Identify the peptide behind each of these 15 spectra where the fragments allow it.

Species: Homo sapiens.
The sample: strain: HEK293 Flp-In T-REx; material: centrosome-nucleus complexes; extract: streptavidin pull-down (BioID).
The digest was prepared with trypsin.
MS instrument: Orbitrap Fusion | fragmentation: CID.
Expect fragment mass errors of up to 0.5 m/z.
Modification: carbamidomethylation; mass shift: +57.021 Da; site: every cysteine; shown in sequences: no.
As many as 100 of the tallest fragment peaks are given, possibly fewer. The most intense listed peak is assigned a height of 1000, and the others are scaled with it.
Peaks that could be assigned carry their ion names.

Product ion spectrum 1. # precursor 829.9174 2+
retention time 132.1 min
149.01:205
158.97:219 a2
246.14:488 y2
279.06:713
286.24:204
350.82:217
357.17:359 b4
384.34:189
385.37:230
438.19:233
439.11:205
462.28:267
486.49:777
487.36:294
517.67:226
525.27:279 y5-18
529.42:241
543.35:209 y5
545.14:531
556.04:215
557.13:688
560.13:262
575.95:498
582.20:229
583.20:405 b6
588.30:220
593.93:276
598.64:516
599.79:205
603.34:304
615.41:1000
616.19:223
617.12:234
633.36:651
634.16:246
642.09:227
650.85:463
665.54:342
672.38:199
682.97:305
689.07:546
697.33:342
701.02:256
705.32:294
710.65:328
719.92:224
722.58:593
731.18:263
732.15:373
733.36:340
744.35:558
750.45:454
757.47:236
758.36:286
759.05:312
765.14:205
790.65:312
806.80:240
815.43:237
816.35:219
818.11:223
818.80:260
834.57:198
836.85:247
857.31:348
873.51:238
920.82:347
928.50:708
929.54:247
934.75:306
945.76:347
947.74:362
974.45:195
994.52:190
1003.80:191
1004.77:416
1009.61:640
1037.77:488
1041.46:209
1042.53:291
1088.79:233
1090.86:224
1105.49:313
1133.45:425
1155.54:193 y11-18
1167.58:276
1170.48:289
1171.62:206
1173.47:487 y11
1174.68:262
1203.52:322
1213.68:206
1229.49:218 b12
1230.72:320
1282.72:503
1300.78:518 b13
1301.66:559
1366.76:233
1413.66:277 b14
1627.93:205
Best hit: DAGIEPGPDTYLALLN
Chance of being right: 0.75

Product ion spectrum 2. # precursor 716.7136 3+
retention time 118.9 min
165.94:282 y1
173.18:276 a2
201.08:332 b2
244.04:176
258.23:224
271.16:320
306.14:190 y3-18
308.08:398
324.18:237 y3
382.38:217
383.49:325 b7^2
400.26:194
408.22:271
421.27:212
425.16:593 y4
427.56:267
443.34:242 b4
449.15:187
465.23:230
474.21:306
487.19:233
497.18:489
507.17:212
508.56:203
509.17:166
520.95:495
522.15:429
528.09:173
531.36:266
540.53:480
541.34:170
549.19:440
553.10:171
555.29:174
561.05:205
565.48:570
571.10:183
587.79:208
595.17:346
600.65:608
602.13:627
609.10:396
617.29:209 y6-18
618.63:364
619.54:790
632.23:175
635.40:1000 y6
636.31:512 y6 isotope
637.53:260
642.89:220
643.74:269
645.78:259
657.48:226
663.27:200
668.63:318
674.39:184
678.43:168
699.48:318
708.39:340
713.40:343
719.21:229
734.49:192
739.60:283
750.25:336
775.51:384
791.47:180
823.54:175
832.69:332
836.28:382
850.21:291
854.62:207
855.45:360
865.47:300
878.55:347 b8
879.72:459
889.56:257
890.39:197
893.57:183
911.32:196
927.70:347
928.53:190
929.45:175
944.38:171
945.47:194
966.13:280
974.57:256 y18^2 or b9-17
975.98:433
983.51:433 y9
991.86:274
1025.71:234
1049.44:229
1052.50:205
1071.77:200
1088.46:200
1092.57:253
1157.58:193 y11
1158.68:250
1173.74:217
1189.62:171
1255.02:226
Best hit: SLIEKPPILSSSFNPITGTM[Oxidation]
Chance of being right: 0.99

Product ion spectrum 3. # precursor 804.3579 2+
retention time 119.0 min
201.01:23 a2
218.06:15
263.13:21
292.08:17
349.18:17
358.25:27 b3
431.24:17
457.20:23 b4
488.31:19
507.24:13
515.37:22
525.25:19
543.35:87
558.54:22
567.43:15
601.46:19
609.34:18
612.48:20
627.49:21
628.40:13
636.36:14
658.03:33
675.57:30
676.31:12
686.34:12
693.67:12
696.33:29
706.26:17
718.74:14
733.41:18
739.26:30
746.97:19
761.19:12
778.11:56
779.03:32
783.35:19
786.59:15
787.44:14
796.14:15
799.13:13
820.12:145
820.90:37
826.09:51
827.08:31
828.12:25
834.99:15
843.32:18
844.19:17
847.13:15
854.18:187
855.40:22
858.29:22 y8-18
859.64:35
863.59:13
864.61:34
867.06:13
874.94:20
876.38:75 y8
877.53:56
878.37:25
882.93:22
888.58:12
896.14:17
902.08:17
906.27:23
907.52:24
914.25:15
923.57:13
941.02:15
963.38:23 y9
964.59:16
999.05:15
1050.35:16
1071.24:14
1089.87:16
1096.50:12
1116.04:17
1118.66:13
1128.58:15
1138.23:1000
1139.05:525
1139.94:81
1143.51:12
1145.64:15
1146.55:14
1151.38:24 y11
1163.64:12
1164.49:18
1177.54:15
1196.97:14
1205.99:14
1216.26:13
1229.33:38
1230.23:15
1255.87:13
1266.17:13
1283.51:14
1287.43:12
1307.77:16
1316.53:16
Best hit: DIEVTSSPDDSIGCL
Chance of being right: 0.80

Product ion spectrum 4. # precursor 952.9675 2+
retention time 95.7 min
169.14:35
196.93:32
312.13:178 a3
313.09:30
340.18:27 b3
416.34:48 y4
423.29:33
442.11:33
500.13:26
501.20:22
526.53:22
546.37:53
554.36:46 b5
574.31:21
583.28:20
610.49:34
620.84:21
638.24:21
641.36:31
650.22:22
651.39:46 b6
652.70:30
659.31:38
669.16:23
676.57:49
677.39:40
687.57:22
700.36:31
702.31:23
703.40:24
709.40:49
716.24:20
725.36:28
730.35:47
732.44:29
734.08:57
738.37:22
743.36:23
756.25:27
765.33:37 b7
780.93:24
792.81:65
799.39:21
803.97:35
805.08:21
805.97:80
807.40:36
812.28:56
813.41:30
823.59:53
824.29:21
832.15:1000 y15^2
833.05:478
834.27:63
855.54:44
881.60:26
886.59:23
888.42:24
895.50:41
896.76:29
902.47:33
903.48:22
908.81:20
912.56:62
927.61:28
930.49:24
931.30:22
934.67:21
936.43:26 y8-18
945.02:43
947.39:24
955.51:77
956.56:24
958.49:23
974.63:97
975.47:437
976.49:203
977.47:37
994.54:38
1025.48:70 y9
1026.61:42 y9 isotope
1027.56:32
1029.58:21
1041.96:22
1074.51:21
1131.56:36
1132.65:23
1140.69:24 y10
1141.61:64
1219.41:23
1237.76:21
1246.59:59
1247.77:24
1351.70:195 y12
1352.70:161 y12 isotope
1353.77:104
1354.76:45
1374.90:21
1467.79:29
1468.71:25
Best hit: LEPVDPNDAPDYYGVIK
Chance of being right: 0.99

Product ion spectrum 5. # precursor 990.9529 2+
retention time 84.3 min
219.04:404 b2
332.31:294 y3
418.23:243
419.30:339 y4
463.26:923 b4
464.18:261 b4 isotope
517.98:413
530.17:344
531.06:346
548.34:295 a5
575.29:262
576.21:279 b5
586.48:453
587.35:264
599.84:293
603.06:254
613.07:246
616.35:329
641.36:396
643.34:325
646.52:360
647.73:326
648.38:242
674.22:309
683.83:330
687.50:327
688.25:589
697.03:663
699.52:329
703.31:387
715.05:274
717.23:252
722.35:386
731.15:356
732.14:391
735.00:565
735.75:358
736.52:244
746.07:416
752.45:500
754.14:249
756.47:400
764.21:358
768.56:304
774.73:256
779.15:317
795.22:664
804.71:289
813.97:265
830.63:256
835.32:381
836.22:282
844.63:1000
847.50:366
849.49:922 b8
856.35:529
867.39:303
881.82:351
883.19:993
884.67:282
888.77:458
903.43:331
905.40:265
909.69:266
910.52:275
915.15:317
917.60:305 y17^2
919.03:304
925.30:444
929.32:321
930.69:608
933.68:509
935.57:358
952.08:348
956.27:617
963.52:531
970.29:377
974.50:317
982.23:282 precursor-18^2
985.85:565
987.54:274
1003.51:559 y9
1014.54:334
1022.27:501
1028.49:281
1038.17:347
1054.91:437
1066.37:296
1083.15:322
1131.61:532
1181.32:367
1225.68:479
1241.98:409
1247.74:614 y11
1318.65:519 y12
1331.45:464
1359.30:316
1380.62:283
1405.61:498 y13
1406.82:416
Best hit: FAEDISADEDDQILSQGK
Chance of being right: 0.99

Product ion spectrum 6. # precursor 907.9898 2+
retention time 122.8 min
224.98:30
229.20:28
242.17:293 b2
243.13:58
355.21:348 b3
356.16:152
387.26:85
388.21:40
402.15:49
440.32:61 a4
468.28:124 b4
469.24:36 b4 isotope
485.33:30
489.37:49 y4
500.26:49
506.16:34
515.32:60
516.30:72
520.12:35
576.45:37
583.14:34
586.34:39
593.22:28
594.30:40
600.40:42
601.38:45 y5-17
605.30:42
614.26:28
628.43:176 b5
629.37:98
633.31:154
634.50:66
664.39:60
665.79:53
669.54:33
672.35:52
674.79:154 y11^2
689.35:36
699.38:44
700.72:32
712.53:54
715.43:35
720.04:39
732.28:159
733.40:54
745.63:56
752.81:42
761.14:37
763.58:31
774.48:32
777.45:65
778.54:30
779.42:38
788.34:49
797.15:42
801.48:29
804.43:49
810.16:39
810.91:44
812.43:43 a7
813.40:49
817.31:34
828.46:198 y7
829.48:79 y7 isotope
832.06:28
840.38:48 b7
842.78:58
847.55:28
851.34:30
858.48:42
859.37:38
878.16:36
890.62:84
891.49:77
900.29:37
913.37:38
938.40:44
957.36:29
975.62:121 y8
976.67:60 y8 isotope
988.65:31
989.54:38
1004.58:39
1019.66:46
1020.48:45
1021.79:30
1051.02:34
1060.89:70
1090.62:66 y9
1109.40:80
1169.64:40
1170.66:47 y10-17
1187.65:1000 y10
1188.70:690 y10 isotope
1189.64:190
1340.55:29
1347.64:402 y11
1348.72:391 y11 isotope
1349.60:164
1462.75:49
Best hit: LQLLCPDFPLELTQK
Chance of being right: 0.99

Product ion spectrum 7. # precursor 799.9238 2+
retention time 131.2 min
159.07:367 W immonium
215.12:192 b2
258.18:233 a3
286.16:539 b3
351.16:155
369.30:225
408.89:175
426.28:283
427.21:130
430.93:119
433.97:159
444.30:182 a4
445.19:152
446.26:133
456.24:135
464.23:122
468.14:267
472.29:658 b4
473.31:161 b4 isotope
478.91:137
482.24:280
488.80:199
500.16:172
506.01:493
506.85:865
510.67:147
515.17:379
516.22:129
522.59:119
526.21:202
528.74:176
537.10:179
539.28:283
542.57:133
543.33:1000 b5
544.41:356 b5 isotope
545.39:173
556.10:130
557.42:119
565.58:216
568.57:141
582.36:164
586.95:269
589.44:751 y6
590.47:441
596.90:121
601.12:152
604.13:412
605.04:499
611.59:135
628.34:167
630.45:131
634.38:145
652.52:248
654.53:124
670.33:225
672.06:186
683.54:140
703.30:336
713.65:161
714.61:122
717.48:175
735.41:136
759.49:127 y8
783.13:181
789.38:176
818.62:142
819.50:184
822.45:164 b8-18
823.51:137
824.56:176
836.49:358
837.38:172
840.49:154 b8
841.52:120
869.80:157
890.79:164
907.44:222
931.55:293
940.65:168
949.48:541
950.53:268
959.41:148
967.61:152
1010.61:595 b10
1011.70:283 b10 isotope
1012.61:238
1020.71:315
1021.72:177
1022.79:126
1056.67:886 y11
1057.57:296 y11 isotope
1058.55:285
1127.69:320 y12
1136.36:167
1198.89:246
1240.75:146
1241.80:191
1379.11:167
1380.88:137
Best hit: DVAWAPSIGLPTSTIA
Chance of being right: 0.80

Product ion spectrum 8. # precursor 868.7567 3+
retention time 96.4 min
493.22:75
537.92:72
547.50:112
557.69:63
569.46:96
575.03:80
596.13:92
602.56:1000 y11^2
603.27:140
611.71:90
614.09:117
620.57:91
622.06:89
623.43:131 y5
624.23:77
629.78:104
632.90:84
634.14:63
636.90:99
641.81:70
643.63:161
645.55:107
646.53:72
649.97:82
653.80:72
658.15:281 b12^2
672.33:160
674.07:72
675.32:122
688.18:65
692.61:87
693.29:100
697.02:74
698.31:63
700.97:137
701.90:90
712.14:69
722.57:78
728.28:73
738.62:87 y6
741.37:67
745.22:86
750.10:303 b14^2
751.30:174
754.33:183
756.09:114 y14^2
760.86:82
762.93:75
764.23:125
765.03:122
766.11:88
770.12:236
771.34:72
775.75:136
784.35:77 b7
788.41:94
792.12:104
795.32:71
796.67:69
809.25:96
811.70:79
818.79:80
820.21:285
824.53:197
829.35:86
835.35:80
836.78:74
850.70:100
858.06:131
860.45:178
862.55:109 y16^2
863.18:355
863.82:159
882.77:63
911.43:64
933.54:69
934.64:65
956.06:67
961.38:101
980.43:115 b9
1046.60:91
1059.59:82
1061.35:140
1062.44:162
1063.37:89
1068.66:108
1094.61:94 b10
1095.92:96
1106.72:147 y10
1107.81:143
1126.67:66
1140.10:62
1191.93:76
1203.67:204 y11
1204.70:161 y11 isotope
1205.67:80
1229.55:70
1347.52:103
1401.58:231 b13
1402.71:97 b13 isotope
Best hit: CGRPPESPVNYGSPPSIADTLFSR
Chance of being right: 0.99

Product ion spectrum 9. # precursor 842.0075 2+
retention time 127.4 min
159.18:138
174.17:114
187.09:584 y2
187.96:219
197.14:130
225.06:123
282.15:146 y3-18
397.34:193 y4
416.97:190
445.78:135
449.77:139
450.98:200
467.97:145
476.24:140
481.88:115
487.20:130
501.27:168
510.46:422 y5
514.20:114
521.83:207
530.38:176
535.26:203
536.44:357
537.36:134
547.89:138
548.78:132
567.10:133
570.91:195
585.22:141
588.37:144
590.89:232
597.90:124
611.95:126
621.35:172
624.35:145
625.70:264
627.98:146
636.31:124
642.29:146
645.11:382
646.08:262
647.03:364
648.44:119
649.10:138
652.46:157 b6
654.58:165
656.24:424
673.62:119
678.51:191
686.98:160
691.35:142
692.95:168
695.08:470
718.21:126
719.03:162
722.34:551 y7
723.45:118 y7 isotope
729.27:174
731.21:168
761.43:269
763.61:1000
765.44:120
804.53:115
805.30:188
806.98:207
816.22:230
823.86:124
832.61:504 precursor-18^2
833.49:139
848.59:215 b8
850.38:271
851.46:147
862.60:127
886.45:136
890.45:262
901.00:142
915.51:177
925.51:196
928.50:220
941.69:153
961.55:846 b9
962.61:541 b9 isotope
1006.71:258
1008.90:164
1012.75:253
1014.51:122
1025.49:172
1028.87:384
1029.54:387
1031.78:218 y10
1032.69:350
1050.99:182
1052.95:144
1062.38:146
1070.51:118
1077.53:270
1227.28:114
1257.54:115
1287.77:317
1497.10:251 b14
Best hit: KVPDVLPVLPDLPLPA
Chance of being right: 0.35

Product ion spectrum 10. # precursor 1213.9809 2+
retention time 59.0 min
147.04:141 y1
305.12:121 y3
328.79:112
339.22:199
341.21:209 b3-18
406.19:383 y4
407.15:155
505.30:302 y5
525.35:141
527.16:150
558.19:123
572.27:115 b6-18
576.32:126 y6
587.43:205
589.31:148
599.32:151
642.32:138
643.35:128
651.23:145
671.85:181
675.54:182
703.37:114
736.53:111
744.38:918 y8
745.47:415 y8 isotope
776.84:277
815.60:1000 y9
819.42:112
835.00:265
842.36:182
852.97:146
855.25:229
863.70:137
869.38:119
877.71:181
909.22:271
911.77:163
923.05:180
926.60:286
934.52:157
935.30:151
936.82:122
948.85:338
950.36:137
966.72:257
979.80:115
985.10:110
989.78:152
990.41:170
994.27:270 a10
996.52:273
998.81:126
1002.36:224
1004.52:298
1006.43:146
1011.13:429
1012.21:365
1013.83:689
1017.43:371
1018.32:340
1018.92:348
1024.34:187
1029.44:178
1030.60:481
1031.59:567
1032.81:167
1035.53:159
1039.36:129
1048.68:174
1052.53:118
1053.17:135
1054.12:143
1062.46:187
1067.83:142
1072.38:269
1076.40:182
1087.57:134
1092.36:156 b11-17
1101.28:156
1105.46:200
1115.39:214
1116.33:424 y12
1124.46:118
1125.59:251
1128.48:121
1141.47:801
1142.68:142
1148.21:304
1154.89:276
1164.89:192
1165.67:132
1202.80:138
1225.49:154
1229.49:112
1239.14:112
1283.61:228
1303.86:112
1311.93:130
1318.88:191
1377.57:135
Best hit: QDDSGSSSEESDSDGEAPAAVTSAQ
Chance of being right: 0.75

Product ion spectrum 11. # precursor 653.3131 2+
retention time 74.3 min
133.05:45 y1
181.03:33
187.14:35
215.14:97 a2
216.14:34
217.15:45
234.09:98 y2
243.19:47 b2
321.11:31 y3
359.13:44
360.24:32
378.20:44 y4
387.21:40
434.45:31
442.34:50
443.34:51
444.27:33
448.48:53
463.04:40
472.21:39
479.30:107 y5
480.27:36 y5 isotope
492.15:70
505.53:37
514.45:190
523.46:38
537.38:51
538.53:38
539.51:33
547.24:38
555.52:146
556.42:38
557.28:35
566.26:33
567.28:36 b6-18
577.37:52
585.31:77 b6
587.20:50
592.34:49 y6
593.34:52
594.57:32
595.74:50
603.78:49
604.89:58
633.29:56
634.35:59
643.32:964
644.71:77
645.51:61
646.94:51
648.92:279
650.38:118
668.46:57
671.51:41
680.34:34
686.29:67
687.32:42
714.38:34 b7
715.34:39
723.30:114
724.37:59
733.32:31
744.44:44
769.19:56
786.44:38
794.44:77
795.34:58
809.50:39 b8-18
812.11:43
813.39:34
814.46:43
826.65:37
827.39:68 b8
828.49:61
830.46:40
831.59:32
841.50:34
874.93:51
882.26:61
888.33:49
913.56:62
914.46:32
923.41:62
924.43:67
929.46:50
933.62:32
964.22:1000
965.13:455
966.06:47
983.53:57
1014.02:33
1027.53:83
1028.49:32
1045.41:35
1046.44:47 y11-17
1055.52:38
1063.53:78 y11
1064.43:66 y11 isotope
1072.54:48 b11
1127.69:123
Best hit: ELPGSTELTGSTN
Chance of being right: 0.90

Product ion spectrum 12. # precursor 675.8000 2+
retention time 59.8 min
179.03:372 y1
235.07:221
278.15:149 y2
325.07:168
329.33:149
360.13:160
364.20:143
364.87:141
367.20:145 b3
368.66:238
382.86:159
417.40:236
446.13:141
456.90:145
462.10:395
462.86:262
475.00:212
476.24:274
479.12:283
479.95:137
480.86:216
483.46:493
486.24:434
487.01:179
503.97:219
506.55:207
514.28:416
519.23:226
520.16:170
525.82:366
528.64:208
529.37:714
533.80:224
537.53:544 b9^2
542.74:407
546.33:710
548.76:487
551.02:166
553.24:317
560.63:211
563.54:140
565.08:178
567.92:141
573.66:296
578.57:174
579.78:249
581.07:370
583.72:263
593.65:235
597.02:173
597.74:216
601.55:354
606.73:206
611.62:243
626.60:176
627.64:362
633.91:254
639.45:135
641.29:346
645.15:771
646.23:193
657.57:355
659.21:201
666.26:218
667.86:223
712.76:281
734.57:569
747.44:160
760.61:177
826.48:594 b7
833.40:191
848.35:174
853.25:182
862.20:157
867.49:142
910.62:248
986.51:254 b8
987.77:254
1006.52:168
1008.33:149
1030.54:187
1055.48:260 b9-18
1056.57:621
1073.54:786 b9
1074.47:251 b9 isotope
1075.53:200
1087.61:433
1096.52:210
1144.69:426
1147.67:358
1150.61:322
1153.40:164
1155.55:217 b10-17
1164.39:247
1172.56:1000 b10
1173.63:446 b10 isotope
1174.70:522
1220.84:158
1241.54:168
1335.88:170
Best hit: RPIGSWECSVC
Chance of being right: 0.45

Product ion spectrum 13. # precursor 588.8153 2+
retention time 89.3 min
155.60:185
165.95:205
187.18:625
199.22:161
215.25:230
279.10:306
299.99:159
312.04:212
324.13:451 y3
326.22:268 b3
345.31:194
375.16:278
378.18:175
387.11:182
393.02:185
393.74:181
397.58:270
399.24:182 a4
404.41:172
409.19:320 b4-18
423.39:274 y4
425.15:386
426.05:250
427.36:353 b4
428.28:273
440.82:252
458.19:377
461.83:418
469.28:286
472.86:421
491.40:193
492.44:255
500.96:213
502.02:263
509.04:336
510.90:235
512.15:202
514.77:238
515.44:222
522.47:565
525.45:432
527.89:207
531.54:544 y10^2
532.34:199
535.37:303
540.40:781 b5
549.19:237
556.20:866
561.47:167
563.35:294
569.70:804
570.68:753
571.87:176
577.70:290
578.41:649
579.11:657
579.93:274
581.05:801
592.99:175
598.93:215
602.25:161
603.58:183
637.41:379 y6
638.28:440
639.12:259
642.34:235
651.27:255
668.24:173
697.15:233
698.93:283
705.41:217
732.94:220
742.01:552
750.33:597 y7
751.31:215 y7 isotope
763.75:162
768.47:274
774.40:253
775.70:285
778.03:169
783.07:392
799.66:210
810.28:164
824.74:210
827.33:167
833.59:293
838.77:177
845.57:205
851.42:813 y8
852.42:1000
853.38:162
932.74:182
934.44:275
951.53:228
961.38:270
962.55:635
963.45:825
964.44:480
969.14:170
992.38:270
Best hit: DPITIVDVPAH
Chance of being right: 0.99

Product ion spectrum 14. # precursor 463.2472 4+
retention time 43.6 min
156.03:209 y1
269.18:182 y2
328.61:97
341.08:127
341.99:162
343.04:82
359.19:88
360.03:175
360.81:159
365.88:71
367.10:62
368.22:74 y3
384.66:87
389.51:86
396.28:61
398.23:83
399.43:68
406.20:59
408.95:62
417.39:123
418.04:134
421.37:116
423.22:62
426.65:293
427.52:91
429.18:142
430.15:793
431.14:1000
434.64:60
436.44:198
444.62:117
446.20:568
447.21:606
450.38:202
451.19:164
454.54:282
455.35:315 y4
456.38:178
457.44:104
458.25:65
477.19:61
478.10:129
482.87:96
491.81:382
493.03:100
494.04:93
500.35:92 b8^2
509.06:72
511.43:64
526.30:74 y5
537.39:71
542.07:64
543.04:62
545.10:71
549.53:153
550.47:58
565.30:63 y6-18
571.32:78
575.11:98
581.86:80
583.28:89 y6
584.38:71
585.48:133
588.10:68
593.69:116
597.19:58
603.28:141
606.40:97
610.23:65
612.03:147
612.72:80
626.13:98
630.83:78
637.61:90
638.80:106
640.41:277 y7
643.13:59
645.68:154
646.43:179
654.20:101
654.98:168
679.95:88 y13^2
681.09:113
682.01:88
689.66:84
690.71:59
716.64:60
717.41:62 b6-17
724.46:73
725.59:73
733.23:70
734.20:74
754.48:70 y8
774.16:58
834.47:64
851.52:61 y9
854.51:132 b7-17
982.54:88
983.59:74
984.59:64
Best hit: QLIHIEHQPNGGASVIH
Chance of being right: 0.99

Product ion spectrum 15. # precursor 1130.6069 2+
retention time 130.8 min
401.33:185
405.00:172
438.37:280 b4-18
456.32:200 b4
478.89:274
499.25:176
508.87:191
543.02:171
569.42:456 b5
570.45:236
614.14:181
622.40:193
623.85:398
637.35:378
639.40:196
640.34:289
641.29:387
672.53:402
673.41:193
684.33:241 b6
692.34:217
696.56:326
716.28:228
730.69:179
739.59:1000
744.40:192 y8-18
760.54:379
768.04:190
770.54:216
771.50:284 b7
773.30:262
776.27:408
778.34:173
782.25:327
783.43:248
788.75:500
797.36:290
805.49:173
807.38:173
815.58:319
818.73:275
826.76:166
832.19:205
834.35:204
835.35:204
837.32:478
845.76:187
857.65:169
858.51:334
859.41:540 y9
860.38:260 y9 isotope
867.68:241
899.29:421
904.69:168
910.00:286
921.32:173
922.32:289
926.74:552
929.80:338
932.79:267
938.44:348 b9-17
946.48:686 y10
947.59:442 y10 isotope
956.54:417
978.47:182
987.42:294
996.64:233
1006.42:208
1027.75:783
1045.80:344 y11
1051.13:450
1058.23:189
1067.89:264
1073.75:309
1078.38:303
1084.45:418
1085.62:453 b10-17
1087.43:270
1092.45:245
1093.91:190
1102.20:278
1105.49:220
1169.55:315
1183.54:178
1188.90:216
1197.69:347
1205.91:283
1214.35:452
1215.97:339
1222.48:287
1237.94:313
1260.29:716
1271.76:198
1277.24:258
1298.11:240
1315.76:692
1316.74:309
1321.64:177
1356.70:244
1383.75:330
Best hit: QITIIDSPSFIVSPLNSSSALA
Chance of being right: 0.65